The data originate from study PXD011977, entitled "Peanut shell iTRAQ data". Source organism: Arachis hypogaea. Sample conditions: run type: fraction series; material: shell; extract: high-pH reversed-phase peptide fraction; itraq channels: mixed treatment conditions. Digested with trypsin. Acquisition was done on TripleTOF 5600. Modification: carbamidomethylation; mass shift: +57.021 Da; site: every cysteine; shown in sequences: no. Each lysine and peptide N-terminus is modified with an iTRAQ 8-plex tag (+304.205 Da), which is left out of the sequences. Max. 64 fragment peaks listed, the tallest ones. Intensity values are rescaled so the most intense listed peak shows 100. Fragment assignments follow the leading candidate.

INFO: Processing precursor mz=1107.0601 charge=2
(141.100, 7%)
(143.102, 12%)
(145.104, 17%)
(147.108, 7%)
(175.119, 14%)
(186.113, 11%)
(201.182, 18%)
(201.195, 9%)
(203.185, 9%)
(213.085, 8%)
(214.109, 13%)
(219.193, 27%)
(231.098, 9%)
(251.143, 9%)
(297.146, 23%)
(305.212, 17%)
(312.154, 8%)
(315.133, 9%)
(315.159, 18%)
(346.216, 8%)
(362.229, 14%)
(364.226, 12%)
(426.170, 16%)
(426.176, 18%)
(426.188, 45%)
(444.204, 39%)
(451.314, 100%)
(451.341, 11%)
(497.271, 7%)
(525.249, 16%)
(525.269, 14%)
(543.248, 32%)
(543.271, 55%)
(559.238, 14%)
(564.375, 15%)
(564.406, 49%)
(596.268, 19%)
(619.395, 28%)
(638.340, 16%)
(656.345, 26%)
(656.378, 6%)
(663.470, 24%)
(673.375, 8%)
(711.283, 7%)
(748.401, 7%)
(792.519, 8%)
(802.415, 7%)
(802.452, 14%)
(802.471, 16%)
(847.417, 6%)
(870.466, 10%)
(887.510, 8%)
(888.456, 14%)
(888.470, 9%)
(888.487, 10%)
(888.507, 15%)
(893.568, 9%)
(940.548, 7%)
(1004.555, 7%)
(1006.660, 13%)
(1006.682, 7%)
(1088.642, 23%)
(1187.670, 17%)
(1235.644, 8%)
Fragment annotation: 175.119 [y1]; 596.268 [y4]; 711.283 [y5]; 362.229 [b1]; 1235.644 [b9]
Assignment: GGAEEVFQLGPLN[Deamidated]EYER
Chance of being right: 0.40
Runners-up: GFRHVRAEGNGHEETGR (prob. 0.15)
Neutral mass: 2212.106 Da